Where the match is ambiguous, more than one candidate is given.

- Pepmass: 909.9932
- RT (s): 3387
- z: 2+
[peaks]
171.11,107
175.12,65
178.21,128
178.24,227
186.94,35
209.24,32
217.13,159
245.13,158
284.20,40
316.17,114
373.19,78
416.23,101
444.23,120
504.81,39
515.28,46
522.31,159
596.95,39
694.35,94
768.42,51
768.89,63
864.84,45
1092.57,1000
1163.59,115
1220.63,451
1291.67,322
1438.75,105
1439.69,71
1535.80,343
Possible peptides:
1. AVLPFAGAPTSLGDFTVR (very high)
Precursor error: +2.3 ppm
Share of listed intensity explained: 80%
Source protein: Uncharacterized protein (I4F81_010924, A0ACC3CF97)
Protein positions: 257-274
Labelled peaks:
mz,ion
175.12,y1
522.31,y4
694.35,y6
1092.57,y10
1163.59,y11
1220.63,y12
1291.67,y13
1438.75,y14
1535.80,y15
171.11,b2
284.20,b3
217.13,internal PF-CO
245.13,internal PF
316.17,internal PFA
373.19,internal PFAG
444.23,internal PFAGA

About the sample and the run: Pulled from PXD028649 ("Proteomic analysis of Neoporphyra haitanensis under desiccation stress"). Organism: Pyropia haitanensis. Sample details: material: thalli; treatment: hydrated (control). Protein digestion was performed with trypsin. Which instrument and fragmentation? Orbitrap Fusion Lumos and HCD.